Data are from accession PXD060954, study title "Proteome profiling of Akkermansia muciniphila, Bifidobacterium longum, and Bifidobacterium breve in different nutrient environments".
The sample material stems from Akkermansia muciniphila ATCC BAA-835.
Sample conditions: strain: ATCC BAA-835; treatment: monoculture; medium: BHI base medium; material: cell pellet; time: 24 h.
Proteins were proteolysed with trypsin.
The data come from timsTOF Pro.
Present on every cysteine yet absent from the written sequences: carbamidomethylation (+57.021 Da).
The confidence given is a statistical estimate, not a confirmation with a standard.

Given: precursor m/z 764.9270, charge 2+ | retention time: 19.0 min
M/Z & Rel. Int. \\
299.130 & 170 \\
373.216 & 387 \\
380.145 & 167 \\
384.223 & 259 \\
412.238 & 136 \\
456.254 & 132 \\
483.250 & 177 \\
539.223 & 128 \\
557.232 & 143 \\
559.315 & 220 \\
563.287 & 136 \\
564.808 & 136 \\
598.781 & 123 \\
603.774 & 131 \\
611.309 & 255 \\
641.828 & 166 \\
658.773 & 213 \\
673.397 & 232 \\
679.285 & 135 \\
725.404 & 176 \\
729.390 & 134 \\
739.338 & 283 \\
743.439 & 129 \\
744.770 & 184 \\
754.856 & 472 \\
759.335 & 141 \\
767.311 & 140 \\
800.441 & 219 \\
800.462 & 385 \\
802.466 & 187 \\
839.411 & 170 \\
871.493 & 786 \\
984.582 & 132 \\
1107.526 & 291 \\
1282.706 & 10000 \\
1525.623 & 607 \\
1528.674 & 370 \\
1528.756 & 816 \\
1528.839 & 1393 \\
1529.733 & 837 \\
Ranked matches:
#1 FVPGGSIAGAISVPTR (probable, 90%)
Mods: none
Molecular formula: C69H113N19O20
Monoisotopic mass: 1527.8409 Da
Share of listed intensity explained: 64%
From protein: Peptidase M42 family protein (Amuc_0867, B2UQG5)
Residues: 300-315
Stretches of unproven order: F1-V2, P3-S6, A10-I11, S12-V13, P14-R16
Marked peaks:
y3	373.22
y5	559.32
b8	729.39
y7	743.44
y8	800.46
y9	871.49
y10	984.58
y14	1282.71
p	1528.84